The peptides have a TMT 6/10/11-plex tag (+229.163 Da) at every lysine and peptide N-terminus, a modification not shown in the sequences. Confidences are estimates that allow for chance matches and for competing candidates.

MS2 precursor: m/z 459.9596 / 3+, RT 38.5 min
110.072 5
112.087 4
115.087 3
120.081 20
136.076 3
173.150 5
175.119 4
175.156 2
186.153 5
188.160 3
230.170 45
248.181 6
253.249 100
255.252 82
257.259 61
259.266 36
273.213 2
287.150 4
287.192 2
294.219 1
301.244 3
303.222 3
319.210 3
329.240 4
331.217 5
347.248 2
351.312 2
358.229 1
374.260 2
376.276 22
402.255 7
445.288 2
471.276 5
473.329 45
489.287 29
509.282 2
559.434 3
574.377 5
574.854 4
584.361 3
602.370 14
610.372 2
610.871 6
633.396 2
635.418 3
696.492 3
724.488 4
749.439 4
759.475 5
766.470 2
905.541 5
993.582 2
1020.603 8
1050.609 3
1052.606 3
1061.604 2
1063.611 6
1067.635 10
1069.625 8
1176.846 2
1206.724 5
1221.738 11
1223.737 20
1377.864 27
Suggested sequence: TASIFRPK
Match confidence: near certain
Runners-up: none
PTMs: only the fixed ones | Monoisotopic mass: 1376.8546 Da | Precursor mass error: +1.7 ppm | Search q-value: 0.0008 | Order not fixed by the main ion series: none
Ion assignments: {"y1 +K": 376.276, "y2 +P": 473.329, "b1 +T": 331.217, "b2 +A": 402.255, "b3 +S": 489.287, "b4 +I": 602.370, "b5 +F": 749.439, "b6 +R": 905.541, "y4-NH3": 759.475, "b3-H2O": 471.276, "b4-H2O": 584.361, "a1": 303.222, "a2": 374.260, "a4": 574.377, "prec": 1377.864, "imm. R-NH3": 112.087, "imm. F": 120.081, "cleaved tag": 230.170}

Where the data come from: The material is from Lathyrus oleraceus subsp. oleraceus. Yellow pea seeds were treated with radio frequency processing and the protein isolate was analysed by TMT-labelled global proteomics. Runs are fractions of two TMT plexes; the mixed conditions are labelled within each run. Digested with trypsin. Instrument | Q Exactive.